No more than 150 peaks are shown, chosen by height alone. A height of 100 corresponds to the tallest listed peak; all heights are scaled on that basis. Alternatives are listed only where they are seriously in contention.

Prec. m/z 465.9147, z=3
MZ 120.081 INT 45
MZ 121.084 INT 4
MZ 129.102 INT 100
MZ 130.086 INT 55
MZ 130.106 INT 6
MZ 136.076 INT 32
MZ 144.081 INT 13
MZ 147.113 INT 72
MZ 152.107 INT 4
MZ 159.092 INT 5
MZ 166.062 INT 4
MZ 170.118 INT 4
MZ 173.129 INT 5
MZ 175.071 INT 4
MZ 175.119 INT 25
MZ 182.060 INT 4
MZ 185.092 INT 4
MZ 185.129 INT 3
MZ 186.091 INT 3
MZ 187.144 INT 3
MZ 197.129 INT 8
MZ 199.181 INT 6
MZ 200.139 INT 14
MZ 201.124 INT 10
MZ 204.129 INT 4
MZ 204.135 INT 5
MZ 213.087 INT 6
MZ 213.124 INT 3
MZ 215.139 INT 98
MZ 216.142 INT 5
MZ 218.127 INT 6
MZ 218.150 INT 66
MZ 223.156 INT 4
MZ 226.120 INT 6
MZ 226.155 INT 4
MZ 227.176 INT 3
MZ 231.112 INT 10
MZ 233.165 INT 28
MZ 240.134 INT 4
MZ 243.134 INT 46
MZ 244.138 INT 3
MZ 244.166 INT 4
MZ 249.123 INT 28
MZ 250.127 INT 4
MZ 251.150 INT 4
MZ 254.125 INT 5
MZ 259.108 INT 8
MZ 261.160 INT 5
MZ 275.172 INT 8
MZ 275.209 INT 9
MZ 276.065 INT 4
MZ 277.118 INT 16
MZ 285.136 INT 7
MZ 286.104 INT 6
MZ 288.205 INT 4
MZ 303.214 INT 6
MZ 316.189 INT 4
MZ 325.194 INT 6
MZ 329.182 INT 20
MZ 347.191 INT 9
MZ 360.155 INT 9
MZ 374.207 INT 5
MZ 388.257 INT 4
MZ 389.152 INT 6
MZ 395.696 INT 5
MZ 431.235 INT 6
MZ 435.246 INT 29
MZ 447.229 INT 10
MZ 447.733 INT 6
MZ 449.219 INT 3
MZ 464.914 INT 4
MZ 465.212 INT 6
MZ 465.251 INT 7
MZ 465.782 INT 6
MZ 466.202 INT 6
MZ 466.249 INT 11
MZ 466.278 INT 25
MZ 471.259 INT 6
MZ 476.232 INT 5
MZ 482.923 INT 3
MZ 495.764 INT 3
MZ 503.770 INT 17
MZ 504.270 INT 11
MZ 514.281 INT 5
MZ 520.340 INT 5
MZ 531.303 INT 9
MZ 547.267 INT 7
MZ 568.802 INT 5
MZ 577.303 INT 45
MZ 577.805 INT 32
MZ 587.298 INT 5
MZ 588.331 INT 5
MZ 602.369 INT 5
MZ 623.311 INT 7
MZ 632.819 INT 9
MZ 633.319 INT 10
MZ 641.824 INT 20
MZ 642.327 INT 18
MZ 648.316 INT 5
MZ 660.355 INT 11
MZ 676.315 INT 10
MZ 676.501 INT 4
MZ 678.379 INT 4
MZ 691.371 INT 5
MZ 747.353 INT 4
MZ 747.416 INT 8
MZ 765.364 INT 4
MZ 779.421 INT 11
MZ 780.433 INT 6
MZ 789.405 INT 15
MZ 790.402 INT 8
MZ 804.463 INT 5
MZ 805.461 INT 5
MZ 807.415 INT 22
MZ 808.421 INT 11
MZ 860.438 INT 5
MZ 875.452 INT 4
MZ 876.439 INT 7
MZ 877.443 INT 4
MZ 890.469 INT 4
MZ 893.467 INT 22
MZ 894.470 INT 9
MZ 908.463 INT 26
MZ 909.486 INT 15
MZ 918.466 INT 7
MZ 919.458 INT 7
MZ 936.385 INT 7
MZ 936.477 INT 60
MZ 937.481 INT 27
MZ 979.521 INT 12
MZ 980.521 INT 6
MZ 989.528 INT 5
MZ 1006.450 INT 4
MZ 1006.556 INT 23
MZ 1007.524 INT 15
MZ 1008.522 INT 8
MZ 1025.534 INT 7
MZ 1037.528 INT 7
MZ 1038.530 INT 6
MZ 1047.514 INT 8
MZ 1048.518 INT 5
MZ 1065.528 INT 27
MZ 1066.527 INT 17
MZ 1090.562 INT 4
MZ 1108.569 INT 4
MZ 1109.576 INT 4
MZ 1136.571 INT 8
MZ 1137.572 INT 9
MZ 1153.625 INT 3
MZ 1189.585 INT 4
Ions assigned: 147.11: y1 +K, 218.15: y2 +A, 347.19: y3 +E, 476.23: y4 +E, 447.23: y7^2+ +NRF, 503.77: y8^2+ +L, 577.30: y9^2+ +F, 641.82: y10^2+ +E, 243.13: b2 +LE, 129.10: y1-H2O, 130.09: y1-NH3, 200.14: y2-H2O, 201.12: y2-NH3, 329.18: y3-H2O, 1136.57: y9-NH3, 632.82: y10-H2O^2+, 215.14: a2, 531.30: int FLNR, 120.08: immonium F, 121.08: immonium F isotope, 130.11: y1-H2O isotope, 216.14: a2 isotope, 244.14: b2 isotope, 447.73: y7^2+ isotope, 504.27: y8^2+ isotope, 577.81: y9^2+ isotope, 633.32: y10-H2O^2+ isotope, 642.33: y10^2+ isotope, 1137.57: y9-NH3 isotope
Possible peptides:
1) LEFLNRFEEAK	secure
PTMs: none; Formula: C64H98N16O19; Calculated monoisotopic mass: 1394.7194 Da; Protein: Stress-induced-phosphoprotein 1 (STIP1, P31948); Protein positions: 82-92; Species: Homo sapiens

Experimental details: Organism(s): Homo sapiens. Sample details: clinical group: histologically normal; time: fetal; material: gut; extract: basic reversed-phase peptide fractionation; method: basic reversed-phase fractionation, LTQ Orbitrap Elite; fraction: 18. Fragmentation by HCD.